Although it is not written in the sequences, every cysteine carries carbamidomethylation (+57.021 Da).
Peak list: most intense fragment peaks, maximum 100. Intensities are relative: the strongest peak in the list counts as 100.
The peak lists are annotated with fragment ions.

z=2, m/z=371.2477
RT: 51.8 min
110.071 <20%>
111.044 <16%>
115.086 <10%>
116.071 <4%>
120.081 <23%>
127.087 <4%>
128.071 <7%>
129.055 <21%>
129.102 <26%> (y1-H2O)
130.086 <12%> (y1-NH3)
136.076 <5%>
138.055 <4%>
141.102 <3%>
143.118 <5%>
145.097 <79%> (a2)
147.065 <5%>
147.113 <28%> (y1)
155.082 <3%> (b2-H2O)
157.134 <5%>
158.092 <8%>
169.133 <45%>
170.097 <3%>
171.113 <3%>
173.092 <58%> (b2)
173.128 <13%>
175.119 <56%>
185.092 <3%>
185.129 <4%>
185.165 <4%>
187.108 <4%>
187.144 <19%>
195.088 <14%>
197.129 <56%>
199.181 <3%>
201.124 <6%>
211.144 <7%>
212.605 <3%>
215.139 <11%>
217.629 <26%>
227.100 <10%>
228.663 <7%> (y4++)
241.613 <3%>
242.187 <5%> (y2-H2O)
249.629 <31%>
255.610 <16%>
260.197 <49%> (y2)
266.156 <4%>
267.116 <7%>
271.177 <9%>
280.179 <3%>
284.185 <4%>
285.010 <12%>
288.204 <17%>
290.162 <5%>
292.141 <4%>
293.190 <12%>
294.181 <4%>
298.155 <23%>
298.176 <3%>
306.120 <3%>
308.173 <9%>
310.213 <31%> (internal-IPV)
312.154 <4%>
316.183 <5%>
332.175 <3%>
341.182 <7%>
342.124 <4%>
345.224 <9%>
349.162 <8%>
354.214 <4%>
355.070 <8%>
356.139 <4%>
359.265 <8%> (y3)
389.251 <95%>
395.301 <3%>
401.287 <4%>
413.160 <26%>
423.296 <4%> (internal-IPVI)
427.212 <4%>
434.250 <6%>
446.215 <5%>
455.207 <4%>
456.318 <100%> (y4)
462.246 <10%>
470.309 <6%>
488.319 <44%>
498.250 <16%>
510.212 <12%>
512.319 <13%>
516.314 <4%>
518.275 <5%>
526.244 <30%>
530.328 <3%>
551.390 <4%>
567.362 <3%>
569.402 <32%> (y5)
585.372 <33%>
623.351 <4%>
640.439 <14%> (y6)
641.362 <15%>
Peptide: TAIPVIK (confidence 0.99)
Chemical formula: C35H64N8O9; Protein: HD domain-containing protein (GQ588_09300, A0A857DKA4); Location: 104-110; Protein's organism: Dehalobacter restrictus; Observed mass: 740.481 Da
Probably co-isolated: AM[+15.9949]HGLPVTIR (3+), giving y1 175.12, y2 288.20, b3 356.14, y3 389.25, b4 413.16, y4 488.32, b5 526.24, y5 585.37

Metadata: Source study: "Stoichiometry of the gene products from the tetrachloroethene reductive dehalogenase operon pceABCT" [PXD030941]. Organism of origin: Dehalobacter restrictus. Protease: trypsin. The measurements used Orbitrap Exploris 480 as the mass spectrometer and HCD for fragmentation.